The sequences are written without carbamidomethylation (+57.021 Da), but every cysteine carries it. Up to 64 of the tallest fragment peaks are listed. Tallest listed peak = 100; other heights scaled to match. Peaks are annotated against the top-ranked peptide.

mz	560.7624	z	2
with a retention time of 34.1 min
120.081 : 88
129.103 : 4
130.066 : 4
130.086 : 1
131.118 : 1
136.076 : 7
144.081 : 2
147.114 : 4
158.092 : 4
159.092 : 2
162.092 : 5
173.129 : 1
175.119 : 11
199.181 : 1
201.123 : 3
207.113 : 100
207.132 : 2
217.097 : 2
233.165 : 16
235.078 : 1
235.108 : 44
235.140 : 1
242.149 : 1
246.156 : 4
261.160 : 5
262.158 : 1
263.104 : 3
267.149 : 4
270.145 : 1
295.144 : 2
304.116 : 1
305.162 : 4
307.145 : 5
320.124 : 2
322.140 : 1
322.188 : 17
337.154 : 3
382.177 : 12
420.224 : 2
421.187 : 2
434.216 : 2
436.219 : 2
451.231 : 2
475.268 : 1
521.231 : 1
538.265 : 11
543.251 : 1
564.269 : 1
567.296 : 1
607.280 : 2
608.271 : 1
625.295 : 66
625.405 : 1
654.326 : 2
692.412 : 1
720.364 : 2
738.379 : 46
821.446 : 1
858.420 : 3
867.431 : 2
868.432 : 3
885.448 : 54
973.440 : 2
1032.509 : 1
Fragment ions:
- 120.08: imm(F)
- 129.10: y1-H2O
- 130.09: y1-NH3
- 147.11: y1
- 235.11: a2
- 263.10: b2
- 307.15: y2
- 320.12: b3
- 420.22: y3
- 421.19: FIC internal
- 567.30: y4
- 654.33: y5
- 858.42: y7
- 973.44: y8
Proposed peptide: FDGFSFICK, secure, 99%
Mods: only the fixed ones
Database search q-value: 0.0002
Probably co-isolated: SFFLSSEFR, charge 2, m/z 560.28; its peaks: y1 175.12, y2 322.19, b3 382.18, y3 451.23, y4 538.27, y5 625.30, y6 738.38, y7 885.45, y8 1032.51

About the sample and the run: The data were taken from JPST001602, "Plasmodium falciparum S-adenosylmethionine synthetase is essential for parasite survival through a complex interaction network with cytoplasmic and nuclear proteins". Recorded for this sample: organism: Plasmodium falciparum; strain: NF54; extract: streptavidin pull-down of biotinylated proteins; method: nanoLC-MS/MS Orbitrap Exploris 480 DDA positive mode. The proteins had been digested by trypsin. Peptides were fragmented with HCD.